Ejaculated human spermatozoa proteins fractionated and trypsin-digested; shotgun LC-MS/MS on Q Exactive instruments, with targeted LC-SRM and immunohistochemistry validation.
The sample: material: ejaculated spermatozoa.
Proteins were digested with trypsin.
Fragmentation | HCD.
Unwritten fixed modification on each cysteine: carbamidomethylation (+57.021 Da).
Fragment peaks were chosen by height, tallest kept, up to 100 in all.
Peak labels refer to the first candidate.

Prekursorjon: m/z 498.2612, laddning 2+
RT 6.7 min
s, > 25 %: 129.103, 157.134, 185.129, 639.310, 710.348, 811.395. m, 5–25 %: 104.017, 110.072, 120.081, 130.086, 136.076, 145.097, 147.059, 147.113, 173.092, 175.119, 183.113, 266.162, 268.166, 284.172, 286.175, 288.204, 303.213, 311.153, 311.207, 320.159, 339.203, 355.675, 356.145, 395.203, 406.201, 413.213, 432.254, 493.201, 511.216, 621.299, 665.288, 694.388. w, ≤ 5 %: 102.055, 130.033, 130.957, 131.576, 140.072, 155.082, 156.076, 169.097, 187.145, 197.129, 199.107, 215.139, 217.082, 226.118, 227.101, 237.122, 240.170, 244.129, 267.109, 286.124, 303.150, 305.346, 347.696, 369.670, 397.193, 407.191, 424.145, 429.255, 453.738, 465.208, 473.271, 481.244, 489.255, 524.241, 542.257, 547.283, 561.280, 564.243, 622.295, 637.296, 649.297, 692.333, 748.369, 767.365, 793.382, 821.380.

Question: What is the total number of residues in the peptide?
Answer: Residue count: 9.

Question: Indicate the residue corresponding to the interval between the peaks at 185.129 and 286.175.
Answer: It works out to 101.046, which fits threonine (T) (residue mass 101.048).

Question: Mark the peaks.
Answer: 147.113 y1 +K, 284.172 y2 +H, 413.213 y3 +E, 542.257 y4 +E, 639.310 y5 +P, 320.159 y5(2+), 710.348 y6 +A, 355.675 y6(2+), 811.395 y7 +T, 406.201 y7(2+), 185.129 b2 +AL, 286.175 b3 +T, 129.103 y1-18, 130.086 y1-17, 266.162 y2-18, 395.203 y3-18, 524.241 y4-18, 621.299 y5-18, 311.153 y5-18(2+), 692.333 y6-18, 793.382 y7-18, 397.193 y7-18(2+), 453.738 y8-18(2+), 268.166 b3-18, 339.203 b4-18, 157.134 a2, 489.255 precursor-18(2+), 145.097 internal TA-28, 155.082 internal TA-18, 169.097 internal AP, 173.092 internal TA, 187.145 internal LT-28, 197.129 internal LT-18, 199.107 internal PE-28, 215.139 internal LT, 227.101 internal PE, 267.109 internal EH, 356.145 internal PEE, 493.201 internal PEEH, 102.055 imm. E, 110.072 imm. H

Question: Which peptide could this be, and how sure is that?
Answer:
* ALTAPEEHK (prob. 0.99)

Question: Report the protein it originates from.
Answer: Leucine-rich repeat-containing protein 37A (LRRC37A, A6NMS7), residues 815 to 823; it is shared, with other genes numbering 2.

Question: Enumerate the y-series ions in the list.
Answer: y1, y2, y3, y4, y5, y6 and y7.

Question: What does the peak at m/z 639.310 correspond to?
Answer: m/z 639.310: y5, the last 5 residues (PEEHK), charge 1+.